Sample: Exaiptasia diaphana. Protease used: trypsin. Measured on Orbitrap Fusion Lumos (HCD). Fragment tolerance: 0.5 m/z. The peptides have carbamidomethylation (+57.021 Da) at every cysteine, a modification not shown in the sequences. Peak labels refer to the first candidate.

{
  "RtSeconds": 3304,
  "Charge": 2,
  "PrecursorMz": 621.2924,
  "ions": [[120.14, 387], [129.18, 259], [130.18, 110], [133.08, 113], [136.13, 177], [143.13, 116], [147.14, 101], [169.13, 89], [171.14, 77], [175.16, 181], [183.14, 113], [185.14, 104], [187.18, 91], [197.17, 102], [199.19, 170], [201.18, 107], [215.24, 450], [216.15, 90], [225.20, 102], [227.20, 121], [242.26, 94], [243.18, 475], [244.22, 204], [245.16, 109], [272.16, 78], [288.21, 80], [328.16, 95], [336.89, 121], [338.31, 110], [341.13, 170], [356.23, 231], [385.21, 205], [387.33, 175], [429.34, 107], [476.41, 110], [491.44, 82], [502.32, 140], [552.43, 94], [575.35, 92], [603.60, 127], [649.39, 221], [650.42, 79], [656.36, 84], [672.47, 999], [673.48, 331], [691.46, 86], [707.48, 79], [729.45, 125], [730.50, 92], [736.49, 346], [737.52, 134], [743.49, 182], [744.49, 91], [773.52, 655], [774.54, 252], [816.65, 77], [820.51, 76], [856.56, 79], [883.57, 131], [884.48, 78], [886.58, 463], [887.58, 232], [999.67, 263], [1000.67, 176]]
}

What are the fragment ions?
175.16,y1 +R
288.21,y2 +I
387.33,y3 +V
502.32,y4 +D
649.39,y5 +F
736.49,y6 +S
883.57,y7 +F
187.18,b2 +EG
169.13,b2-18
341.13,b4-18
120.14,Imm-F
650.42,y5 M+1
737.52,y6 M+1
884.48,y7 M+1

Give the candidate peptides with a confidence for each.
EGGDFSFDVIR 0.99

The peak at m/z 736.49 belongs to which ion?
m/z 736.49 is assigned as y6, that is, the last 6 residues (SFDVIR), charge 1+.

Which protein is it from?
Adhesion G-protein coupled receptor V1-like (A0A913YWJ2), residues 760 to 770.

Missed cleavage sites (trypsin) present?
No site was missed.